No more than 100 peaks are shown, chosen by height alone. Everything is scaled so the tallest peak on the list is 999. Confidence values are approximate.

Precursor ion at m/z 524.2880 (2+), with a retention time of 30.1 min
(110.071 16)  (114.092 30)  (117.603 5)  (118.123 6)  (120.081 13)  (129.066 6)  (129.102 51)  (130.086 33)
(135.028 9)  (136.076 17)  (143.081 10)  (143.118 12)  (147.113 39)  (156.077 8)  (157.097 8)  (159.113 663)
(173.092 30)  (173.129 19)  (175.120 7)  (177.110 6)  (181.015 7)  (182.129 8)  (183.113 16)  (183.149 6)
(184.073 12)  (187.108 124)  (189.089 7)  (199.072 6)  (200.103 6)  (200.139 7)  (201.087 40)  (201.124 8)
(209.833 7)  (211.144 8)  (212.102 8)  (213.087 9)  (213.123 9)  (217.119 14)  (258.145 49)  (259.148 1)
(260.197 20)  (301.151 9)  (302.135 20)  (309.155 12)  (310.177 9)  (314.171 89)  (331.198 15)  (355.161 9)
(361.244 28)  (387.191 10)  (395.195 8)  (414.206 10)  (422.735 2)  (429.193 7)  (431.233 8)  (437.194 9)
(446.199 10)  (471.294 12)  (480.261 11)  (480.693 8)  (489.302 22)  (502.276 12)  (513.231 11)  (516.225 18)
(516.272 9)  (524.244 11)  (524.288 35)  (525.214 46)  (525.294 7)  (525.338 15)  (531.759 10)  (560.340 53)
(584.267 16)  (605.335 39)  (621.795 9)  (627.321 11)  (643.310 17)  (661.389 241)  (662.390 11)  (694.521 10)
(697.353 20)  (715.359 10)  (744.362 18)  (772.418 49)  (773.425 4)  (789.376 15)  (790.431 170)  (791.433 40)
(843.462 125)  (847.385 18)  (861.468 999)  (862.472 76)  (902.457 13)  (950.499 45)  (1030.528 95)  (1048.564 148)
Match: SVAETAQTIK
Match probability: 99%
Mods: none
Molecular formula: C44H78N12O17
Monoisotopic mass: 1046.5608 Da
Intensity explained: 73%
Bond coverage: 8 of 9
Measured neutral mass: 1046.561 Da
Order not fixed by the main ion series: S1-V2
Peak labels: 129.102 = y(1)-H2O | 130.086 = y(1)-NH3 | 147.113 = y(1) | 159.113 = a(2) | 173.092 = int. TA | 187.108 = b(2) | 200.103 = int. AQ | 201.087 = int. AE | 258.145 = b(3) | 259.148 = b(3) 13C | 260.197 = y(2) | 301.151 = int. TAQ | 302.135 = int. AET | 331.198 = y(6)²⁺ | 361.244 = y(3) | 387.191 = b(4) | 431.233 = y(8)²⁺ | 471.294 = y(4)-H2O | 489.302 = y(4) | 524.288 = precursor²⁺ | 560.340 = y(5) | 661.389 = y(6) | 662.390 = y(6) 13C | 772.418 = y(7)-H2O | 773.425 = y(7)-H2O 13C | 790.431 = y(7) | 791.433 = y(7) 13C | 843.462 = y(8)-H2O | 861.468 = y(8) | 862.472 = y(8) 13C

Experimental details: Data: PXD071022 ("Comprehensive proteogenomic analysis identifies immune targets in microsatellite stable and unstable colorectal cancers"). The origin of the sample is Homo sapiens. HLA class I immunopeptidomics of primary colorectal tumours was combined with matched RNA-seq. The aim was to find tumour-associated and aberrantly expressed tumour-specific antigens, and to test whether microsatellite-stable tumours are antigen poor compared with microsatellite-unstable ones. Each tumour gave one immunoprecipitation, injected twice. Digestion protocol: none (no protease). Spectrometer: Orbitrap Ascend.